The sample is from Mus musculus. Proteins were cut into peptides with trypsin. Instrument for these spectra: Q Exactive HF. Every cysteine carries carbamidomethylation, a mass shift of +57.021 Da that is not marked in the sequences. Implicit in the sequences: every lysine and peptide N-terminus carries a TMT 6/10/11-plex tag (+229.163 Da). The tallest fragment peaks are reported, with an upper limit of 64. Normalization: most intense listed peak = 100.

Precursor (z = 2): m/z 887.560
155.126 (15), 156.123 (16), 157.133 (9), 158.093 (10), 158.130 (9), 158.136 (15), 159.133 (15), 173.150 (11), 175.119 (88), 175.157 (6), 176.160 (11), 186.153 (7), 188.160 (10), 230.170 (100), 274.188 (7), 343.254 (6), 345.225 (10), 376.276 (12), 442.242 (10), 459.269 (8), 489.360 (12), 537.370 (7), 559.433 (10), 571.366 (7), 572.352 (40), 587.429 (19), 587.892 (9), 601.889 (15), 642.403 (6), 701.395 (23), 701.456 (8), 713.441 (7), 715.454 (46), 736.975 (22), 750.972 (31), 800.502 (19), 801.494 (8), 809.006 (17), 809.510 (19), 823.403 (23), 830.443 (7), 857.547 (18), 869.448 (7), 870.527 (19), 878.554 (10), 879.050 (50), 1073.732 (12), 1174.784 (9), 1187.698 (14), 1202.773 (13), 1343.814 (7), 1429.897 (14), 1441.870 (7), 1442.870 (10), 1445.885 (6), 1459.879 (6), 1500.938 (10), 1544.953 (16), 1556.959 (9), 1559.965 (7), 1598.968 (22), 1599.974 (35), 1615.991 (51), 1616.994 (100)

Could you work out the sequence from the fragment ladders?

The precursor, m/z 887.560 with charge state 2+, has neutral mass 1773.105 Da.

y ladder as read from the C-terminus, with water plus a proton (19.018) as the base:
y1 175.119: +156.101 = R
y2 274.188: +99.069 = V
y3 345.225: +71.037 = A
y4 459.269: +114.044 = N
y5 572.352: +113.083 = L/I
y6 701.395: +129.043 = E
y7 830.443: +129.048 = E
y8 1187.698: +357.255 = K(+229.16)
MH+ - last y ion: 586.41 = K(+229.16) with the terminal +229.16

The b ions, taken from the N-terminus, build up from a proton (1.007):
b1 587.429: +586.422 = K(+229.16) with the terminal +229.16
b3 1073.732: +486.303 = a mass that would fit E + K(+229.16)
b4 1202.773: +129.041 = E
b6 1429.897: +227.124 = a mass that would fit A + R, or L/I + N, or Q + V
b7 1500.938: +71.041 = A
Mass difference, last b ion to MH+ minus H2O: 255.16 = a mass that would fit R + V

So the match is KKEELNAVR, and its mass works out to 1773.108 Da. Caveat: nothing in these steps tells L from I.

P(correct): 0.90
Peak annotations:
y1-NH3: 158.093
y1: 175.119
whole tag: 230.170
y2: 274.188
y3: 345.225
y4-NH3: 442.242
y4: 459.269
a1: 559.433
y5: 572.352
b1: 587.429
b4²⁺: 601.889
y6: 701.395
b6²⁺: 715.454
b7²⁺: 750.972
b8²⁺: 800.502
y7: 830.443
p-H2O²⁺: 878.554
p-NH3²⁺: 879.050
b3: 1073.732
a4: 1174.784
y8: 1187.698
b4: 1202.773
b6: 1429.897
b7: 1500.938